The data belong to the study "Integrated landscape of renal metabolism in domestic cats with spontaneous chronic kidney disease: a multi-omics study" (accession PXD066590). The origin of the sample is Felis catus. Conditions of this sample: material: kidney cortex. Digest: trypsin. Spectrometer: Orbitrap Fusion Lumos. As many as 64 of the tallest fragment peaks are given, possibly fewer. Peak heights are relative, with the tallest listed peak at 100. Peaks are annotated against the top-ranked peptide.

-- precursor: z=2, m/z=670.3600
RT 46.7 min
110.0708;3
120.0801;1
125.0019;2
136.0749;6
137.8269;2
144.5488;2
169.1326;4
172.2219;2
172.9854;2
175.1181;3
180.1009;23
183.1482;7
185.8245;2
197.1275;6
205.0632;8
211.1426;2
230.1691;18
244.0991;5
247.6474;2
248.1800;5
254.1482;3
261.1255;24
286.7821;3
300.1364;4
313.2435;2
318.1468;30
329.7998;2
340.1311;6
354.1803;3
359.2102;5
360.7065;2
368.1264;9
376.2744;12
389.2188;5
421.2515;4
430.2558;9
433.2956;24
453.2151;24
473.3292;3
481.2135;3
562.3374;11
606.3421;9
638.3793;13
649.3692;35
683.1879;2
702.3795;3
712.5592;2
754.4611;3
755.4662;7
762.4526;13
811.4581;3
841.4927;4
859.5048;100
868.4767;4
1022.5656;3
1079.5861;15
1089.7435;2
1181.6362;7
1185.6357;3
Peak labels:
- y6, 859.5048
- y4, 649.3692
- b3, 318.1468
- b2, 261.1255
- y2, 433.2956
- a4, 453.2151
- intact tag, 230.1691
- y8, 1079.5861
- y5, 762.4526
- y1, 376.2744
- y3, 562.3374
- y6(2+), 430.2558
- int. M[Oxidation]GY, 368.1264
- int. M[Oxidation]G, 205.0632
- int. PL-28, 183.1482
- immonium Y, 136.0749
- b2-64, 197.1275
- b3-18, 300.1364
- y6-18, 841.4927
- y6-18(2+), 421.2515
- y7, 1022.5656
- b4, 481.2135
- b3-64, 254.1482
- int. PL, 211.1426
Top hit: LM[Oxidation]GYPLSEGK[TMT6plex]
Certainty: 0.99
Modified residues: oxidation on M2 and a TMT 6/10/11-plex tag on K10
Elemental formula: C57[13C]4H99N12[15N]O18S
Error: -0.1 ppm
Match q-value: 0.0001